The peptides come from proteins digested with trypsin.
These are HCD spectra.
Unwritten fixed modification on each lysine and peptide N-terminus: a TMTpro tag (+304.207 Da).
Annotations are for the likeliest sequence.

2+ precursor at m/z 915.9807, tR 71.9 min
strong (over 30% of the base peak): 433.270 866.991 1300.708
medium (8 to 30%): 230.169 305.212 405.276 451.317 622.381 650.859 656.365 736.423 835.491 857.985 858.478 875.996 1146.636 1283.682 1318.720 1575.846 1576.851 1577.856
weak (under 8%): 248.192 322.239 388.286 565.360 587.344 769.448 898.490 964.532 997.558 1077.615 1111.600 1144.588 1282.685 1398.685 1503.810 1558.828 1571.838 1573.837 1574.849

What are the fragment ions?
y1+ +K	451.32
y2+ +N	565.36
y3+ +G	622.38
y4+ +N	736.42
y5+ +V	835.49
y6+ +E	964.53
y7+ +L	1077.62
y10+ +PGS[Phospho]	1398.69
b1+ +Q	433.27
b3+ +PG	587.34
y8-H3PO4+	1146.64
y10-H3PO4+	1300.71
y10-H3PO4++	650.86
b4-H3PO4+	656.37
b5-H3PO4+	769.45
b6-H3PO4+	898.49
b7-H3PO4+	997.56
b8-H3PO4+	1111.60
a1+	405.28
precursor-H3PO4++	866.99
tag ion	305.21

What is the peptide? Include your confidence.
QPGS[Phospho]LEVNGNK (very strong)

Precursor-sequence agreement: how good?
Computed m/z 915.9840, giving -3.6 ppm error.

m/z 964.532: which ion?
It is y6+ at m/z 964.532: the last 6 residues (EVNGNK), charge 1+.

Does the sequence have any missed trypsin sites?
Zero.

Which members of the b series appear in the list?
b1 and b3.